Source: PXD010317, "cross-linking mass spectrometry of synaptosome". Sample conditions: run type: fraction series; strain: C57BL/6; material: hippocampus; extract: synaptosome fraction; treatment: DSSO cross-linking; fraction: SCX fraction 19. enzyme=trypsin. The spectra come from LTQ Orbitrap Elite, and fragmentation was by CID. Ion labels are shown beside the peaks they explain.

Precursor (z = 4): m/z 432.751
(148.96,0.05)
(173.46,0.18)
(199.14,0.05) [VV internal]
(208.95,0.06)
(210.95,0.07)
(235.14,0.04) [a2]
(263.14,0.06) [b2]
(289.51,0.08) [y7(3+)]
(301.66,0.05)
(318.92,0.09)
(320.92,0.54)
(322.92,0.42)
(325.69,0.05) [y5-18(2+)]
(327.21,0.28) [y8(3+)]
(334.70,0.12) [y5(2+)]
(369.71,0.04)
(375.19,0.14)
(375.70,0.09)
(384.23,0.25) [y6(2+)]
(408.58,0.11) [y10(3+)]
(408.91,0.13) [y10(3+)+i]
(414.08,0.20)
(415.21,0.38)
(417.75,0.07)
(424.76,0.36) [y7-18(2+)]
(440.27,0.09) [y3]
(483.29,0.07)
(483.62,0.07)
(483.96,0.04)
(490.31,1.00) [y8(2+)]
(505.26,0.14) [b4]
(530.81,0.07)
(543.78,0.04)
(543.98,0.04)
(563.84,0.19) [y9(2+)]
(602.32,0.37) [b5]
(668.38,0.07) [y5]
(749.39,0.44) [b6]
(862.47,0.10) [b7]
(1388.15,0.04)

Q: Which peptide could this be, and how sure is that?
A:
1. VYELPFIVVLDHRK - 99%

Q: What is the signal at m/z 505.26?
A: mz=505.26; ion=b4; description=the first 4 residues (VYEL), charge 1+

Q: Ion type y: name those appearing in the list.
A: y3, y5, y6, y7, y8, y9 and y10.